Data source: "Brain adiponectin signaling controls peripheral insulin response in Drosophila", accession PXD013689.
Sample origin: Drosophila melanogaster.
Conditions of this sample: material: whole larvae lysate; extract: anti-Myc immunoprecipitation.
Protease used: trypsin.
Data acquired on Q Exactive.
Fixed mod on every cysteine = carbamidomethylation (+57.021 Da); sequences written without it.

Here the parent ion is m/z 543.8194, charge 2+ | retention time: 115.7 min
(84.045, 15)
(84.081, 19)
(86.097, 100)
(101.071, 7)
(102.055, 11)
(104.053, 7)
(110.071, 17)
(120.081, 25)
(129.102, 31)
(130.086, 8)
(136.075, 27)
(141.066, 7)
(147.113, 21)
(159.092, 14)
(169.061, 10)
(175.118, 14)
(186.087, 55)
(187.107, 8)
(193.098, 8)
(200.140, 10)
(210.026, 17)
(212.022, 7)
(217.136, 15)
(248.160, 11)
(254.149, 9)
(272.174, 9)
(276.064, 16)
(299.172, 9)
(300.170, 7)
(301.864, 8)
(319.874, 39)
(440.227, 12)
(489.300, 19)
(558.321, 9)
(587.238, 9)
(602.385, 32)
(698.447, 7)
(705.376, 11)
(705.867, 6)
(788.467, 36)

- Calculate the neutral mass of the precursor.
  A neutral mass of 1085.624 Da follows from (m/z − 1.00728) × 2.

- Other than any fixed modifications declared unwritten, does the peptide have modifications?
  Negative.

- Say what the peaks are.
  147.113 y1, 248.160 y2, 489.300 y5, 602.385 y6, 788.467 y7, 186.087 b2, 299.172 b3, 129.102 y1-H2O, 130.086 y1-NH3, 169.061 b2-NH3, 272.174 int(IW-CO), 300.170 int(IW), 84.081 imm K-NH3, 86.097 imm L/I, 159.092 imm W

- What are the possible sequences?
  ANIWLAAVTK
Assignment confidence: 0.99

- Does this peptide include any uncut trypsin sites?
  No.

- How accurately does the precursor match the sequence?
  The calculated m/z equals 543.8189; accordingly, the error equals +0.8 ppm.

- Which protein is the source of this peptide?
  Adaptor protein complex 2, mu subunit, isoform A (AP-2mu, O62530), residues 61 to 70.